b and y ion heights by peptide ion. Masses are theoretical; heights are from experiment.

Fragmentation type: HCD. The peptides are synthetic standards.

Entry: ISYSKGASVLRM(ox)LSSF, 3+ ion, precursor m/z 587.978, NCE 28
(166.09 999) "y1",
(201.12 210) "b2",
(253.12 480) "y2",
(340.15 40) "y3",
(364.19 20) "b3",
(451.22 40) "b4",
(579.31 30) "b5",
(581.83 30) "b11 2+",
(655.35 180) "b12 2+",
(656.36 50) "y12 2+",
(699.87 70) "y13 2+",
(707.37 30) "b7",
(711.89 230) "b13 2+",
(755.41 320) "b14 2+",
(781.41 290) "y14 2+",
(794.40 40) "b8",
(798.92 310) "b15 2+",
(824.92 360) "y15 2+",
(869.45 50) "y7",
(893.47 30) "b9",
(968.52 20) "y8",
(1055.56 10) "y9",
(1183.61 20) "y11"

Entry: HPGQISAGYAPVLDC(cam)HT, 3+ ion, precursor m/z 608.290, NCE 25
(120.07 30) "y1",
(235.12 40) "b2",
(257.12 30) "y2",
(310.66 20) "b6 2+",
(346.18 10) "b7 2+",
(374.69 150) "b8 2+",
(417.16 80) "y3",
(420.20 20) "b4",
(421.20 999) "y7 2+",
(456.22 190) "b9 2+",
(456.72 230) "y8 2+",
(491.74 150) "b10 2+",
(532.18 110) "y4",
(533.28 50) "b5",
(540.27 50) "b11 2+",
(589.80 20) "b12 2+",
(620.32 30) "b6",
(645.27 220) "y5",
(691.35 60) "b7",
(744.33 90) "y6",
(748.37 410) "b8",
(841.39 809) "y7",
(843.40 50) "y16 2+",
(911.44 300) "b9",
(912.42 170) "y8",
(982.47 340) "b10"

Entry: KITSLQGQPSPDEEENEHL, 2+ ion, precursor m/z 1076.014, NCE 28
(242.19 40) "b2",
(269.16 470) "y2",
(343.23 90) "b3",
(398.20 80) "y3",
(512.25 120) "y4",
(543.35 230) "b5",
(641.29 130) "y5",
(671.41 280) "b6",
(728.43 160) "b7",
(770.33 90) "y6",
(856.49 999) "b8",
(861.38 20) "y15 2+",
(899.37 170) "y7",
(941.94 40) "b17 2+",
(953.54 50) "b9",
(955.42 60) "y17 2+",
(1010.47 370) "b18 2+",
(1011.97 20) "y18 2+",
(1014.40 20) "y8",
(1040.57 210) "b10",
(1111.45 300) "y9",
(1198.49 70) "y10",
(1252.65 80) "b12",
(1295.54 769) "y11",
(1381.70 20) "b13",
(1480.62 80) "y13"

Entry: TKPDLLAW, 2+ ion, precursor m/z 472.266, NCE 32
(205.10 999) "y1",
(230.15 160) "b2",
(276.13 460) "y2",
(442.23 40) "b4",
(555.31 130) "b5",
(668.40 140) "b6",
(714.38 50) "y6",
(739.43 140) "b7"

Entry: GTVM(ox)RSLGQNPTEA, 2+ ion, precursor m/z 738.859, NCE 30
(219.10 70) "y2",
(258.14 10) "b3",
(320.15 70) "y3",
(417.20 729) "y4",
(473.74 30) "b9 2+",
(530.76 180) "b10 2+",
(531.24 180) "y5",
(561.28 60) "b5",
(579.29 80) "b11 2+",
(629.81 110) "b12 2+",
(648.31 70) "b6",
(659.30 20) "y6",
(694.34 70) "b13 2+",
(716.32 20) "y7",
(761.40 270) "b7",
(818.42 90) "b8",
(946.48 400) "b9",
(1060.52 999) "b10",
(1072.54 30) "y10",
(1219.57 20) "y11",
(1258.62 60) "b12"

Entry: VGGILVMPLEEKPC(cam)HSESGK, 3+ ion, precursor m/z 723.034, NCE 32
(147.11 30) "y1",
(157.10 160) "b2",
(204.13 40) "y2",
(214.12 450) "b3",
(291.17 160) "y3",
(327.20 280) "b4",
(420.21 50) "y4",
(440.29 220) "b5",
(451.20 10) "y8 2+",
(507.24 130) "y5",
(515.24 30) "y9 2+",
(539.36 40) "b6",
(579.76 20) "y10 2+",
(644.30 140) "y6",
(700.83 70) "y12 2+",
(749.35 999) "y13 2+",
(804.33 30) "y7",
(814.87 440) "y14 2+",
(864.41 200) "y15 2+",
(901.38 609) "y8",
(920.95 170) "y16 2+",
(1006.00 20) "y18 2+",
(1029.48 130) "y9",
(1034.51 30) "y19 2+",
(1158.52 110) "y10",
(1287.56 100) "y11",
(1400.65 50) "y12",
(1497.70 220) "y13",
(1628.74 40) "y14"

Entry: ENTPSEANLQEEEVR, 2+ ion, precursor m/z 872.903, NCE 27
(175.12 60) "y1",
(244.09 120) "b2",
(274.19 40) "y2",
(345.14 100) "b3",
(403.23 60) "y3",
(529.23 10) "b5",
(532.27 80) "y4",
(661.32 110) "y5",
(700.84 999) "y12 2+",
(751.36 280) "y13 2+",
(789.37 200) "y6",
(902.46 120) "y7",
(956.43 20) "b9",
(1016.50 210) "y8",
(1087.54 250) "y9",
(1216.58 80) "y10",
(1303.61 110) "y11",
(1400.67 460) "y12",
(1501.71 20) "y13"

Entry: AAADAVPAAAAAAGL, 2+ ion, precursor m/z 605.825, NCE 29
(132.10 410) "y1",
(143.08 430) "b2",
(189.12 729) "y2",
(214.12 320) "b3",
(260.16 330) "y3",
(329.15 579) "b4",
(331.20 110) "y4",
(400.18 779) "b5",
(402.23 90) "y5",
(473.27 100) "y6",
(499.25 649) "b6",
(544.31 50) "y7",
(596.30 80) "b7",
(667.34 130) "b8",
(712.40 999) "y9",
(738.38 340) "b9",
(809.42 410) "b10",
(811.47 50) "y10",
(880.45 270) "b11",
(951.49 120) "b12",
(1022.53 30) "b13",
(1079.55 40) "b14"

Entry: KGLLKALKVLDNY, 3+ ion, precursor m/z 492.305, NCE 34
(182.08 999) "y1",
(186.12 54) "b2",
(296.12 75) "y2",
(299.21 172) "b3",
(306.22 43) "b6 2+",
(362.76 21) "b7 2+",
(411.15 11) "y3",
(412.29 505) "b4",
(426.81 193) "b8 2+",
(476.34 333) "b9 2+",
(532.88 344) "b10 2+",
(540.39 268) "b5",
(590.39 601) "b11 2+",
(611.42 86) "b6",
(647.42 204) "b12 2+",
(673.91 21) "y12 2+",
(724.51 183) "b7",
(751.40 43) "y6",
(852.60 86) "b8",
(864.48 11) "y7",
(935.52 21) "y8",
(951.67 86) "b9",
(1179.78 11) "b11"

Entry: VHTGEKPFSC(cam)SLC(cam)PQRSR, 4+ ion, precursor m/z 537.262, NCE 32
(175.12 130) "y1",
(237.13 470) "b2",
(262.15 30) "y2",
(322.19 60) "y5 2+",
(338.18 40) "b3",
(458.74 30) "y7 2+",
(492.25 40) "b9 2+",
(498.90 160) "y12 3+",
(502.26 90) "y8 2+",
(524.25 50) "b5",
(541.60 80) "y13 3+",
(582.27 120) "y9 2+",
(603.62 150) "y15 3+",
(625.79 390) "y10 2+",
(637.31 989) "y16 3+",
(652.34 30) "b6",
(682.99 30) "y17 3+",
(699.32 250) "y11 2+",
(747.85 999) "y12 2+",
(803.39 20) "y6",
(811.90 60) "y13 2+",
(876.42 60) "y14 2+",
(904.93 20) "y15 2+"

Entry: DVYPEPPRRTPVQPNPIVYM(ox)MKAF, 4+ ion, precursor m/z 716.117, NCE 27
(166.09 110) "y1",
(215.10 190) "b2",
(237.12 30) "y2",
(365.22 50) "y3",
(378.17 70) "b3",
(403.68 80) "y6 2+",
(453.22 40) "y7 2+",
(496.26 60) "y4",
(558.29 60) "y9 2+",
(582.97 140) "b15 3+",
(615.32 30) "b16 3+",
(643.29 100) "y5",
(753.40 60) "y19 3+",
(768.40 100) "b13 2+",
(806.36 250) "y6",
(828.77 290) "y21 3+",
(873.95 999) "b15 2+",
(883.12 310) "y22 3+",
(899.46 30) "b23 3+",
(905.43 330) "y7",
(979.02 210) "b17 2+",
(1018.51 20) "y8",
(1028.55 150) "b18 2+",
(1110.08 20) "b19 2+",
(1110.57 10) "b9",
(1115.56 30) "y9"

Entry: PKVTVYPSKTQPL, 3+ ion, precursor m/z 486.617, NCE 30
(132.10 190) "y1",
(226.15 200) "b2",
(229.15 889) "y2",
(263.17 30) "b5 2+",
(325.22 130) "b3",
(344.71 60) "b6 2+",
(357.21 70) "y3",
(385.72 999) "y7 2+",
(426.27 100) "b4",
(458.26 50) "y4",
(467.26 100) "y8 2+",
(525.34 290) "b5",
(551.32 50) "b10 2+",
(586.36 80) "y5",
(615.35 200) "b11 2+",
(663.87 140) "b12 2+",
(673.39 290) "y6",
(688.40 300) "b6",
(770.44 999) "y7",
(872.49 10) "b8",
(933.50 30) "y8"

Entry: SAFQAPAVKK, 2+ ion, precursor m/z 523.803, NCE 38
(147.11 220) "y1",
(159.08 330) "b2",
(271.69 50) "y5 2+",
(275.21 500) "y2",
(306.14 140) "b3",
(371.23 20) "y7 2+",
(374.28 200) "y3",
(434.20 40) "b4",
(444.77 50) "y8 2+",
(445.31 80) "y4",
(505.24 40) "b5",
(542.37 999) "y5",
(613.40 879) "y6",
(741.46 260) "y7",
(888.53 230) "y8"

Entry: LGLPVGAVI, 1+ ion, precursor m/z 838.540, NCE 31
(171.11 30) "b2",
(231.17 80) "y2",
(284.20 90) "b3",
(359.23 60) "y4",
(381.25 90) "b4",
(480.32 120) "b5",
(537.34 200) "b6",
(555.35 999) "y6",
(608.38 260) "b7",
(668.43 100) "y7",
(707.45 110) "b8"